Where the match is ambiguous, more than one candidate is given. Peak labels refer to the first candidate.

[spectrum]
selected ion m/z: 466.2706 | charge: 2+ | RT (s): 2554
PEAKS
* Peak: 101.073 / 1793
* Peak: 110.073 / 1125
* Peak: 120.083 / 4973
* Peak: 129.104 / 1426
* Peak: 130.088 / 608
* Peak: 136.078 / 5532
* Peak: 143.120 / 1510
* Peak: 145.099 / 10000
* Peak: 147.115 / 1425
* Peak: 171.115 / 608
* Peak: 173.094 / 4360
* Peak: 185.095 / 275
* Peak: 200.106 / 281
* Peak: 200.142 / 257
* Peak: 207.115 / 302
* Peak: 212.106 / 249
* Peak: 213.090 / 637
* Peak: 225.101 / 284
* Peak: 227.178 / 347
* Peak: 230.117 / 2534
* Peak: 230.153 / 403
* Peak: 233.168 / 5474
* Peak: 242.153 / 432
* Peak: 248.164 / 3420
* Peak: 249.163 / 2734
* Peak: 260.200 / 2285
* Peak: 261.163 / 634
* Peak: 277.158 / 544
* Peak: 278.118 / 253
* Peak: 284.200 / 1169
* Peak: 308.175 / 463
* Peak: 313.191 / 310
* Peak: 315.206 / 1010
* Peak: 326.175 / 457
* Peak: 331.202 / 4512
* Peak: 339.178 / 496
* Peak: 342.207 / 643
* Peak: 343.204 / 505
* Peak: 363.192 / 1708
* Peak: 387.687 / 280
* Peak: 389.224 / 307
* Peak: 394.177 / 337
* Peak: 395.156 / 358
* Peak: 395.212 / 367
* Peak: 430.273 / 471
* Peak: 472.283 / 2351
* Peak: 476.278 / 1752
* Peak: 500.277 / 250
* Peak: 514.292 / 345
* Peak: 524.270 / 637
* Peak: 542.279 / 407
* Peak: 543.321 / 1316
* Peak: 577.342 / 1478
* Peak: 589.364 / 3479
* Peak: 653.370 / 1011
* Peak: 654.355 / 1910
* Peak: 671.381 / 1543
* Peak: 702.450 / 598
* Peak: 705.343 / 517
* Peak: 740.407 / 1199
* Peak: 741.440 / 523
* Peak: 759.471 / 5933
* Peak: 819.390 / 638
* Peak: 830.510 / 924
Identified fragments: imm(Q) at 101.073, imm(F) at 120.083, y1-H2O at 129.104, y1-NH3 at 130.088, y1 at 147.115, a2 at 233.168, y2 at 260.200, b2 at 261.163, int. IQA at 313.191, int. PDL at 326.175, b3 at 389.224, y4 at 472.283, y5 at 543.321, y6-H2O at 653.370, y6-NH3 at 654.355, y6 at 671.381
ID: FIQAPDLK
Certainty: near certain, 99%
Molecular formula: C44H70N10O12
Monoisotopic mass: 930.5175 Da
Cleavages seen: 5 of 7
Order not fixed by the main ion series: F1-I2, P5-D6
Further peaks fit a co-eluting peptide: TAGILLDTK/2 at m/z 466.28, with b2 at 173.094, b3 at 230.117, y2 at 248.164, b4 at 343.204, y3 at 363.192, y4 at 476.278, y5 at 589.364, y6 at 702.450, y7 at 759.471, y8 at 830.510

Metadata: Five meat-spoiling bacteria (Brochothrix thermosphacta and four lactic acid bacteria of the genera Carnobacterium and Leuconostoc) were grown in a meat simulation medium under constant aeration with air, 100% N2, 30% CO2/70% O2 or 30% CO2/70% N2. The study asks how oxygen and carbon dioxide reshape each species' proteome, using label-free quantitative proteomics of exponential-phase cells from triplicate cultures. The sample: material: bacterial cells; medium: meat simulation medium; time: exponential growth phase. Digestion of the proteins employed trypsin. The spectra come from Q Exactive HF-X, and fragmentation was by HCD.